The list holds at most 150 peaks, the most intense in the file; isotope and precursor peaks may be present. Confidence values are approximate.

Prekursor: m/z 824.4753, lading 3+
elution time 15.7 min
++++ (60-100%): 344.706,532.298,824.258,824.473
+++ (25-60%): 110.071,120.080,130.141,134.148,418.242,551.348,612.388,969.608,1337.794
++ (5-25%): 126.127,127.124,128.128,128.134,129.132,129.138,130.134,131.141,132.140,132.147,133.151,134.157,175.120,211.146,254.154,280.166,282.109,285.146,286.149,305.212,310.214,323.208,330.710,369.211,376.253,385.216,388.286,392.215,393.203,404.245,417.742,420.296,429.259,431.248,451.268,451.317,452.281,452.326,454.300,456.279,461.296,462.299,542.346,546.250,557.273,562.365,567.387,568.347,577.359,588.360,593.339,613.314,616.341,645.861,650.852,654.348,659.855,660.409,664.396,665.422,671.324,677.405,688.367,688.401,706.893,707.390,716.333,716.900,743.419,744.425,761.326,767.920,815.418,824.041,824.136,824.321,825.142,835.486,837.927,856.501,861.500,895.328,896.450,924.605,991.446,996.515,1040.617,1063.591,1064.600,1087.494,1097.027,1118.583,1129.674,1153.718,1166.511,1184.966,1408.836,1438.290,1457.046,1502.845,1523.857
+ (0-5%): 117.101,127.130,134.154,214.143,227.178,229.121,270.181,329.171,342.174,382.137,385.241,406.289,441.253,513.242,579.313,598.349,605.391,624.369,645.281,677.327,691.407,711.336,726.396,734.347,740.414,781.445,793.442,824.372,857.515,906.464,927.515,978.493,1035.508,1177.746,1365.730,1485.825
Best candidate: [TMTpro]-FVHFIDAPSLALIMPIVQR
Certainty: confident, 99%
Modified residues: a TMTpro tag on the N-terminus; Formula: C111[13C]7H188N26[15N]2O27S; Error: -2.2 ppm; Intensity explained: 57%; Cleavages seen: 15 of 18; Protein: Stalled ribosome sensor GCN1 (GCN1, Q92616); Residues: 1604-1622; Species: Homo sapiens; Observed mass: 2470.404 Da; Residues whose order the peaks leave open: P15-Q18
Annotation:
- immonium H, 110.07
- immonium F, 120.08
- reporter, 126.13
- reporter, 127.12
- reporter, 127.13
- reporter, 128.13
- reporter, 128.13
- reporter, 129.13
- reporter, 129.14
- reporter, 130.13
- reporter, 130.14
- reporter, 131.14
- reporter, 132.14
- reporter, 132.15
- reporter, 133.15
- reporter, 134.15
- reporter, 134.15
- reporter, 134.16
- y1+, 175.12
- tag ion, 305.21
- PIV internal, 310.21
- b3++, 344.71
- APSL internal, 369.21
- y3-NH3+, 385.22
- SLAL internal, 385.24
- b4++, 418.24
- MPIV internal, 441.25
- b1+, 452.28
- HFID internal, 513.24
- b6++, 532.30
- b2+, 551.35
- y10++, 577.36
- y5+, 612.39
- b8++, 616.34
- b9-H2O++, 650.85
- b9++, 659.86
- a3+, 660.41
- b3+, 688.40
- b10-H2O++, 707.39
- y6-NH3+, 726.40
- y6+, 743.42
- y6+ 13C, 744.43
- prec+++, 824.47
- b4+, 835.49
- y7+, 856.50
- y8+, 969.61
- y9+, 1040.62
- b6+, 1063.59
- b6+ 13C, 1064.60
- y10+, 1153.72
- y12+, 1337.79
- y13+, 1408.84
- b11+, 1502.85
- y14+, 1523.86

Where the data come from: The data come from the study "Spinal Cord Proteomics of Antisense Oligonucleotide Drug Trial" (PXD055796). Species of origin: Homo sapiens. Sample details: run type: fraction series; material: spinal cord tissue; extract: high-pH reversed-phase peptide fraction; fraction: 57. For digestion, trypsin was used. How were the spectra acquired? On Orbitrap Astral, using HCD.